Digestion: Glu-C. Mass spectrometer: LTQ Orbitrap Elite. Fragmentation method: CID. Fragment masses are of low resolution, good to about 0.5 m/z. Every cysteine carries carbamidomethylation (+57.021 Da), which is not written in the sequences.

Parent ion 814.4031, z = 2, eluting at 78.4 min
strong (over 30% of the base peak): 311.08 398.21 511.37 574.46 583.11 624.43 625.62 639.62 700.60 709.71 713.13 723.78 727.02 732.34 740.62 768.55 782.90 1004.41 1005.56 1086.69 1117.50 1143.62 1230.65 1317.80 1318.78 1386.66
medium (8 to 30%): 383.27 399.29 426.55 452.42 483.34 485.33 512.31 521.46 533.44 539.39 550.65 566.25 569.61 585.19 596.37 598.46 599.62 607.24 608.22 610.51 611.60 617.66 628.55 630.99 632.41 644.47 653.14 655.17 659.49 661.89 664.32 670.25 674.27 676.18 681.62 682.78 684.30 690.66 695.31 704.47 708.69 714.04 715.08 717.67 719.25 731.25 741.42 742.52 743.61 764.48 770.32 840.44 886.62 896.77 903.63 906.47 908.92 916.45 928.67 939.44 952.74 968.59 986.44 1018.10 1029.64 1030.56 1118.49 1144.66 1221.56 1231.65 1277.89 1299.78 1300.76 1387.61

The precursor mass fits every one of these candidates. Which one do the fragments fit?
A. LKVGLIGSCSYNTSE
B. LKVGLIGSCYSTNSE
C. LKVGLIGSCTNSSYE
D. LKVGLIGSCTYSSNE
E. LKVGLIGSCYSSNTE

C; LKVGLIGSCTNSSYE.

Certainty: almost certain
Fragment matches: b6 at 624.43, y9 at 1004.41, b13 at 1317.80, b5 at 511.37, y10 at 1117.50, y3 at 398.21, y11 or b12 at 1230.65, y13 at 1386.66, b11 at 1143.62, y2 at 311.08, b13 isotope at 1318.78, y9 isotope at 1005.56, b8 at 768.55, y10 isotope at 1118.49, b11 isotope at 1144.66, b7 at 681.62, b10 at 1029.64, y13 isotope at 1387.61, b13-H2O at 1299.78, b9 at 928.67, y4 at 485.33, b10 isotope at 1030.56, b5 isotope at 512.31, a5 at 483.34, y3 isotope at 399.29